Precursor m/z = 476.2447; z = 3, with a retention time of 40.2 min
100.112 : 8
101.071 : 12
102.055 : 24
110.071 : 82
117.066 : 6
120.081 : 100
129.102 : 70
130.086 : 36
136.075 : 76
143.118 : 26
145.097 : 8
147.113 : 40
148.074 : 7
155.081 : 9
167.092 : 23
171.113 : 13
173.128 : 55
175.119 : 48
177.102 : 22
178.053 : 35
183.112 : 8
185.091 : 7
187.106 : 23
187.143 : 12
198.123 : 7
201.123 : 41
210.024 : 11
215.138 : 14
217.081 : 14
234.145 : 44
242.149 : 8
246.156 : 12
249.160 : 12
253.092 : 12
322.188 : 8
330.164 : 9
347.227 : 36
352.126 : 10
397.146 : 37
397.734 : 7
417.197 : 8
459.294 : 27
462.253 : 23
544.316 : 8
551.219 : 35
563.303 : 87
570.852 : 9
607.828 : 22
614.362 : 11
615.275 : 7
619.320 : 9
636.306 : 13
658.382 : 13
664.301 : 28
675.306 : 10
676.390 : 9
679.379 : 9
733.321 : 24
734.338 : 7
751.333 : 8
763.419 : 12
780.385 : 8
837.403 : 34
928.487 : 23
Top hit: SDH[Carbamidomethyl]PGISITDLSK (toss-up); or [Carbamidomethyl]-SDHPGISITDLSK (long shot)
These differ only in where the modification sits.
Measured neutral mass: 1425.712 Da
Identified fragments for the leading candidate:
* 110.071 = immonium H
* 129.102 = y(1)-H2O
* 130.086 = y(1)-NH3
* 147.113 = y(1)
* 234.145 = y(2)
* 330.164 = int ITD
* 347.227 = y(3)
* 397.146 = b(3)
* 417.197 = int SITD
* 462.253 = y(4)
* 551.219 = b(5)
* 563.303 = y(5)
* 636.306 = a(6)
* 658.382 = y(6)-H2O
* 664.301 = b(6)
* 676.390 = y(6)
* 733.321 = b(7)-H2O
* 751.333 = b(7)
* 763.419 = y(7)

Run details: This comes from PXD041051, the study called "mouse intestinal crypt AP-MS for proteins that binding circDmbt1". The sample was prepared from Mus musculus. Experimental condition: material: intestinal crypt protein extract; treatment: control RNA probe pull-down; extract: biotin RNA probe pull-down eluate. Enzyme used for proteolysis: trypsin. Spectra were recorded on Q Exactive using HCD fragmentation.